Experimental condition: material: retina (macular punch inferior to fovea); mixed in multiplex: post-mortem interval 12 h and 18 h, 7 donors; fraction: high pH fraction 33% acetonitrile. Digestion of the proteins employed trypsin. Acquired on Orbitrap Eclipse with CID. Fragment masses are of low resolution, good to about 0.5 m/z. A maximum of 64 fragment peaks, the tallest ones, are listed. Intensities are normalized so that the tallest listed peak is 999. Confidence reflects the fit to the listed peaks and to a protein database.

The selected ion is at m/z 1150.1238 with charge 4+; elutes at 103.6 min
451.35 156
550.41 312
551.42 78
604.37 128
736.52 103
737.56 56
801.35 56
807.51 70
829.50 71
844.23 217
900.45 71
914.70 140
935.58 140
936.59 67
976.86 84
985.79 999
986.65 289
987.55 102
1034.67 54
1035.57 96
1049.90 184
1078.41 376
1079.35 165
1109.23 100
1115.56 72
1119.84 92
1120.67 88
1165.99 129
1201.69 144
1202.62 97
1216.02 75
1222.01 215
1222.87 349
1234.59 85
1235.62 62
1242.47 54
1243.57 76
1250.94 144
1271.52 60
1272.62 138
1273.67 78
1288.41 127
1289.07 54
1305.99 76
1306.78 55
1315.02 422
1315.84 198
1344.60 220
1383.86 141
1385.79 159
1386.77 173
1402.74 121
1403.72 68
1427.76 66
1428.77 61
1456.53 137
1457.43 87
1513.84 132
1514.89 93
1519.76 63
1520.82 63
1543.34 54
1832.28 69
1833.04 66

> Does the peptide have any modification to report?
Yes. Modification list: a TMTpro tag on the N-terminus, carbamidomethylation on C19 and a TMTpro tag on K38.

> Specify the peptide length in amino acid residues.
Residues: 38.

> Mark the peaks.
451.35 -> y1, 550.41 -> y2, 736.52 -> y4, 807.51 -> y5, 935.58 -> y6, 1034.67 -> y7, 844.23 -> y13++, 985.79 -> y15++, 1049.90 -> y16++, 1078.41 -> y17++, 1271.52 -> y20++, 604.37 -> b4, 829.50 -> b6, 900.45 -> b7, 1201.69 -> b10, 1272.62 -> b11, 1513.84 -> b13, 914.70 -> b16++, 1109.23 -> b19++, 1165.99 -> b20++, 1250.94 -> b22++, 1315.02 -> b23++, 1456.53 -> b25++, 1385.79 -> b12 or y22++, 551.42 -> y2 M+1, 737.56 -> y4 M+1, 936.59 -> y6 M+1, 1202.62 -> b10 M+1, 1273.67 -> b11 M+1, 1514.89 -> b13 M+1

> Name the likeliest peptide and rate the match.
(tmtpro)-GAGNPQASTLALQSNITQC(cam)LLGQPWPLNEAQVQASVVK(tmtpro) (near certain)

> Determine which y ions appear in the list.
y1, y2, y4, y5, y6, y7, y13, y15, y16, y17 and y20.